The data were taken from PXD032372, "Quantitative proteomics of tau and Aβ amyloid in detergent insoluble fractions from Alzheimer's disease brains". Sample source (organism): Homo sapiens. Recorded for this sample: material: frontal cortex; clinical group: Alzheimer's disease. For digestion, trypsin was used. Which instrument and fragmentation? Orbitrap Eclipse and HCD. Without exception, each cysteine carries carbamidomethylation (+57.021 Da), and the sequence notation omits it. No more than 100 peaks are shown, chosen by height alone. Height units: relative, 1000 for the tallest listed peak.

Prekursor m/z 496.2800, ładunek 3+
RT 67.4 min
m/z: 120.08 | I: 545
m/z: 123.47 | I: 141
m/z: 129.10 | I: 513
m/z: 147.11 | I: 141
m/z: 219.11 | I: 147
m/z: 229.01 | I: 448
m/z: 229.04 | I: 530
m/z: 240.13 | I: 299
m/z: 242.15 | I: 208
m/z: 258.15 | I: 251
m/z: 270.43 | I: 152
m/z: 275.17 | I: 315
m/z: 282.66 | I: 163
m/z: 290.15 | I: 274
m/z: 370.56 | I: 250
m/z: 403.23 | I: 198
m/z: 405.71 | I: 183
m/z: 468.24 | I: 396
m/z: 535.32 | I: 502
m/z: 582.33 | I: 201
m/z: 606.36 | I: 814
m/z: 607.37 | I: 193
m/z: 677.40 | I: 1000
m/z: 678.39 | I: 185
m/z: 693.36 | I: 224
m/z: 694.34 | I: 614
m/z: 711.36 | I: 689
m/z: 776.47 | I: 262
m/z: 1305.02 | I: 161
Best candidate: QKIDPEVAAFLQK (0.99)
Error: -0.6 ppm; Explained intensity: 76%; Backbone bonds with an ion: 7 of 12; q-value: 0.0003; From protein: Phosphomannomutase 1 (PMM1, Q92871); Location: 29-41; Measured neutral mass: 1485.818 Da; Residues whose order the peaks leave open: Q1-P5, F10-L11
Assignments: 147.11 is y1 +K, 275.17 is y2 +Q, 535.32 is y4 +FL, 606.36 is y5 +A, 677.40 is y6 +A, 776.47 is y7 +V, 582.33 is b5, 711.36 is b6 +E, 129.10 is y1-H2O, 258.15 is y2-NH3, 240.13 is b2-NH3, 120.08 is b2-H2O++, 468.24 is b4-NH3, 282.66 is b5-H2O++, 693.36 is b6-H2O, 694.34 is b6-NH3, 242.15 is internal LQ, 290.15 is internal AAF, 403.23 is internal AAFL